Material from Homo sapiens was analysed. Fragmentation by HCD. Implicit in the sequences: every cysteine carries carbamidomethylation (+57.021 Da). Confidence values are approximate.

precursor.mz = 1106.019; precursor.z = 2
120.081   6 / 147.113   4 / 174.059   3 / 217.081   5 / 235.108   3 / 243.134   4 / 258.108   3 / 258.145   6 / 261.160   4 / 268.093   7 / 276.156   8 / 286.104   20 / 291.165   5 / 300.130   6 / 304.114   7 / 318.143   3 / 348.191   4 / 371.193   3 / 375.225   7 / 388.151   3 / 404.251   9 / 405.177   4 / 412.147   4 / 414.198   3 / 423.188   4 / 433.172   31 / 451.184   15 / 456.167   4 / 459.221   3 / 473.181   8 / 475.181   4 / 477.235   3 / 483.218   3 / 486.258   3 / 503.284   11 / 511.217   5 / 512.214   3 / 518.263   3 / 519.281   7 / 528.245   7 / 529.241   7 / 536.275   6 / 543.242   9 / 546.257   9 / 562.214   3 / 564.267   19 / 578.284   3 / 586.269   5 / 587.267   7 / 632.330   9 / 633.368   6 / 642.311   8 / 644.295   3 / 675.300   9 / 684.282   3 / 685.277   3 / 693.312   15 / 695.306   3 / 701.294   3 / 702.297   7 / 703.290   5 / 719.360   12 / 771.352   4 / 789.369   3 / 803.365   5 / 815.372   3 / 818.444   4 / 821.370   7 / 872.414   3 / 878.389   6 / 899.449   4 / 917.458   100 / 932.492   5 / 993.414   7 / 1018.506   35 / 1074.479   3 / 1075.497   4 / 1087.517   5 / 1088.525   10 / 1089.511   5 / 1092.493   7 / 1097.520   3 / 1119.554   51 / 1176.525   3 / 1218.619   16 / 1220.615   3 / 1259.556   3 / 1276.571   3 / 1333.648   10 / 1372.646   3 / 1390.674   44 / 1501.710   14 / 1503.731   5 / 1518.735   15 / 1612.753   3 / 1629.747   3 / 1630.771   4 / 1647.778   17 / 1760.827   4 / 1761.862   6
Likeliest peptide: DTSFLEQGDVTTPTSEQVEK
P(correct): 0.99
Modified residues: none
Share of listed intensity explained: 73%
Bonds covered: 17 of 19
Protein: Mevalonate kinase (MVK, Q03426)
Protein positions: 71-90
Protein's organism: Homo sapiens
Residues whose order the peaks leave open: D1-T2, P13-T14
Identified fragments: imm. F (120.081), y1 (147.113), b2 (217.081), internal SF (235.108), internal LE (243.134), internal EQ (258.108), y2-H2O (258.145), internal FL (261.160), y2 (276.156), b3-H2O (286.104), b3 (304.114), internal SFL (348.191), internal LEQ (371.193), y3 (375.225), a4 (423.188), b4-H2O (433.172), b4 (451.184), internal SFLE (477.235), y4-NH3 (486.258), y4 (503.284), internal FLEQ (518.263), a5 (536.275), internal PTSEQ (543.242), b5-H2O (546.257), b5 (564.267), y5 (632.330), internal PTSEQV (642.311), b6-H2O (675.300), b6 (693.312), y6 (719.360), b7-H2O (803.365), b7 (821.370), y16-NH3 2+ (872.414), b8 (878.389), y8-H2O (899.449), y8 (917.458), b9 (993.414), y9 (1018.506), b10-H2O (1074.479), b10 (1092.493), precursor-NH3 2+ (1097.520), y10 (1119.554), y11 (1218.619), b12-H2O (1276.571), y12 (1333.648), y13 (1390.674), y14-NH3 (1501.710), y14 (1518.735), y15-H2O (1629.747), y15 (1647.778)